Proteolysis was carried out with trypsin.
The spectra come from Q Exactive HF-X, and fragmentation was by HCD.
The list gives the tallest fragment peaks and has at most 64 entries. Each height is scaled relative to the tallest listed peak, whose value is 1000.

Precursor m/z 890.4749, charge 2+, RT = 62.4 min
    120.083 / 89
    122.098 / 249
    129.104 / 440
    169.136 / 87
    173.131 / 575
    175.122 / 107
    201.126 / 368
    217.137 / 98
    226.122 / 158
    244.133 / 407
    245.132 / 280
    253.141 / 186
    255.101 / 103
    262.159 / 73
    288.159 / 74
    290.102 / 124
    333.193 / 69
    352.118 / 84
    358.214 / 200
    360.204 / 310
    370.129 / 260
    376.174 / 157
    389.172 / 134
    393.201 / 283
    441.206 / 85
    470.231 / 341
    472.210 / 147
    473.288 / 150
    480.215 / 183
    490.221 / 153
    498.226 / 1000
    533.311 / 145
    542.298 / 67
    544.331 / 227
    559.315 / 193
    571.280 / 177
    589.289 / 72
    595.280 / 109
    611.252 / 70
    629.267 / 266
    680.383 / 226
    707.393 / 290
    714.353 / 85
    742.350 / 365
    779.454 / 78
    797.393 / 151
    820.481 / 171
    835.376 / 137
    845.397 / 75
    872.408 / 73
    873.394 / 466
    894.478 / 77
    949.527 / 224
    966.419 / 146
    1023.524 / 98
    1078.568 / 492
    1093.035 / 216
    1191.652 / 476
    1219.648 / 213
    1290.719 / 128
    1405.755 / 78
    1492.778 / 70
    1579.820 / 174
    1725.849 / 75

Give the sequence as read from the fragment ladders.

The 2+ precursor ion, m/z 890.4749, has neutral mass 1778.935 Da.

y series, C-terminal end first, starting from the mass of water plus a proton (19.018):
y1 175.122: +156.104 = R
y3 360.204: +185.082 = a gap that could be A + N, or G + Q
y4 473.288: +113.084 = L/I
y5 544.331: +71.043 = A
y6 707.393: +163.062 = Y
y7 820.481: +113.088 = L/I
y8 949.527: +129.046 = E
y9 1078.568: +129.041 = E
y10 1191.652: +113.084 = L/I
y11 1290.719: +99.067 = V
y12 1405.755: +115.036 = D
y13 1492.778: +87.023 = S
y14 1579.820: +87.042 = S
Taking the last y ion from MH+ leaves 200.12 = a gap that could be L/I + S, or T + V

For the b series, read from the N-terminus and start from a proton (1.007):
b2 201.126: +200.119 = a gap that could be L/I + S, or T + V
b3 288.159: +87.033 = S
b5 490.221: +202.062 = a gap that could be A + M, or D + S
b6 589.289: +99.068 = V

Sequence with mass gaps: [200.119 Da]SSDVLEELYAL[185.082 Da]R. L stands for leucine or isoleucine, which have the same mass.

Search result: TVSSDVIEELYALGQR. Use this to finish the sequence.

200.119 = TV (calculated 200.116)
185.082 = GQ (calculated 185.080)
The whole peptide comes to 1778.905 Da, against 1778.935 measured.

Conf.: 0.99
Annotated peaks:
173.131 a2
175.122 y1
201.126 b2
288.159 b3
290.102 internal SSD
360.204 y3
389.172 internal VSSD
472.210 b5-H2O
473.288 y4
490.221 b5
544.331 y5
571.280 b6-H2O
589.289 b6
707.393 y6
820.481 y7
949.527 y8
1078.568 y9
1191.652 y10
1290.719 y11
1405.755 y12
1492.778 y13
1579.820 y14